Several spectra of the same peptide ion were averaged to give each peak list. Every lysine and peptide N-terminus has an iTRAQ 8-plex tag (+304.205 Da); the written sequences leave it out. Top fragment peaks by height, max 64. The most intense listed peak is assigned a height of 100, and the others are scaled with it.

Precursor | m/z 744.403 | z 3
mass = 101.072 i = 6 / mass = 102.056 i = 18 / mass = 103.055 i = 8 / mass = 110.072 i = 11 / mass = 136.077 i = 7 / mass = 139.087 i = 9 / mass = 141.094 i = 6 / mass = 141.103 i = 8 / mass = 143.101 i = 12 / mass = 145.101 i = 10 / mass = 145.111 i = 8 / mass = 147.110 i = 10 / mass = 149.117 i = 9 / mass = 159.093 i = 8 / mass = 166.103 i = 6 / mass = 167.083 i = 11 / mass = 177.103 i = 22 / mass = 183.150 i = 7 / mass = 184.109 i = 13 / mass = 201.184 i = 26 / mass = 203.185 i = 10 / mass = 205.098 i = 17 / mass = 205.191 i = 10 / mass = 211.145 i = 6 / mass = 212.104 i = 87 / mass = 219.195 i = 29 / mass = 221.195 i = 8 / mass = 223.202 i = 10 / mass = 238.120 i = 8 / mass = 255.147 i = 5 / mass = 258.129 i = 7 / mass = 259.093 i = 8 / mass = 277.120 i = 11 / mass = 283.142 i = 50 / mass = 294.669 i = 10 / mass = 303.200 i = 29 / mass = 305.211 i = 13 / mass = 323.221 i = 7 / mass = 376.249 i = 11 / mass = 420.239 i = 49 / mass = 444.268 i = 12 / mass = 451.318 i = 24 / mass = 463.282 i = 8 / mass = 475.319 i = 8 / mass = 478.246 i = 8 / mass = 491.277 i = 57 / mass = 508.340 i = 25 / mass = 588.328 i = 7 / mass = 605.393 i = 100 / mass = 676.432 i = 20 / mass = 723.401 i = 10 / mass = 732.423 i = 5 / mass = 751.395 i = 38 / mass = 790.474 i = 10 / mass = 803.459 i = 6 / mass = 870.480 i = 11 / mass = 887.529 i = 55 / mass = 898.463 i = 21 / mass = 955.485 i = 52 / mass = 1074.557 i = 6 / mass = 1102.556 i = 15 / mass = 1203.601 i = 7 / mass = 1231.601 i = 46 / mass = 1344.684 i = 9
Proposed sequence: DAPYFGFEIPNAPGK - secure, 99%
Calculated mass: 2230.1884 Da; Bond coverage: 14 of 14; Organism: Escherichia coli; Residues whose order the peaks leave open: none
Assigned peaks: 451.318 [y1] | 508.340 [y2] | 605.393 [y3] | 303.200 [y3^2] | 676.432 [y4] | 790.474 [y5] | 887.529 [y6] | 444.268 [y6^2] | 420.239 [b1] | 491.277 [b2] | 588.328 [b3] | 751.395 [b4] | 898.463 [b5] | 955.485 [b6] | 1102.556 [b7] | 1231.601 [b8] | 1344.684 [b9] | 463.282 [a2] | 723.401 [a4] | 870.480 [a5] | 1074.557 [a7] | 1203.601 [a8] | 177.103 [int FG-CO] | 183.150 [int IP-CO] | 184.109 [int PN-CO] | 205.098 [int FG] | 211.145 [int IP] | 212.104 [int PN] | 277.120 [int FE] | 283.142 [int PNA] | 102.056 [imm. E] | 136.077 [imm. Y] | 305.211 [cleaved tag]

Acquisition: The sample derives from Escherichia coli. Tandem mass spectra were obtained by HCD.